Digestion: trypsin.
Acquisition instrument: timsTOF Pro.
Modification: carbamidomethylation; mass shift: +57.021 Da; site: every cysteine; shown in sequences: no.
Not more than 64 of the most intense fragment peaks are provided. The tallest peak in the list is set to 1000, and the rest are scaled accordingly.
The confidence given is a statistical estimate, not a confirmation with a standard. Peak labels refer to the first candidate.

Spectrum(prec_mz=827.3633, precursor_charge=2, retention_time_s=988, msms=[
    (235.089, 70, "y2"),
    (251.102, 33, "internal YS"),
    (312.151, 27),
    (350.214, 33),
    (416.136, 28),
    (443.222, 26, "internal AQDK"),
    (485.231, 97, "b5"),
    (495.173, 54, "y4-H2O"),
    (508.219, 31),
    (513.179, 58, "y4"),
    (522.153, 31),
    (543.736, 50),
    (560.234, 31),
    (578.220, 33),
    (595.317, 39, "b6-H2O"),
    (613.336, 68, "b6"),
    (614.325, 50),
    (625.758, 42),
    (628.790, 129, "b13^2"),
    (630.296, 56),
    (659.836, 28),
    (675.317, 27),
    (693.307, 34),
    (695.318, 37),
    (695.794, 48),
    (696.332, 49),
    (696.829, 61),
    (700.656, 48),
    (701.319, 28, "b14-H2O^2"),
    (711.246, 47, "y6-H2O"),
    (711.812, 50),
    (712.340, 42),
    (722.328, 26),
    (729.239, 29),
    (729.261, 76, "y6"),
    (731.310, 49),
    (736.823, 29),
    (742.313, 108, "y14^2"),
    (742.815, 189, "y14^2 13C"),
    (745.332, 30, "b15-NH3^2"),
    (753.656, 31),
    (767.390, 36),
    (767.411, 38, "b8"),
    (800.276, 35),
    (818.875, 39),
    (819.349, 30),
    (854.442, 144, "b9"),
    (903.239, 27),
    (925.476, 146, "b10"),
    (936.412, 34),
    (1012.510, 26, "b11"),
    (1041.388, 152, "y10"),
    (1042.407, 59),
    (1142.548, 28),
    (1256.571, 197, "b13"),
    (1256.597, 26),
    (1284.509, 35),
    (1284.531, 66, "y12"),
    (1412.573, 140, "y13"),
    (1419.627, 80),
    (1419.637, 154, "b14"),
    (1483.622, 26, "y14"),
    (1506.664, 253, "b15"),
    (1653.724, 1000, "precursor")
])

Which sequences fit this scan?
AVAQDKPGSASEDYSE
Estimated confidence: very strong

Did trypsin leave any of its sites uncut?
The peptide contains none.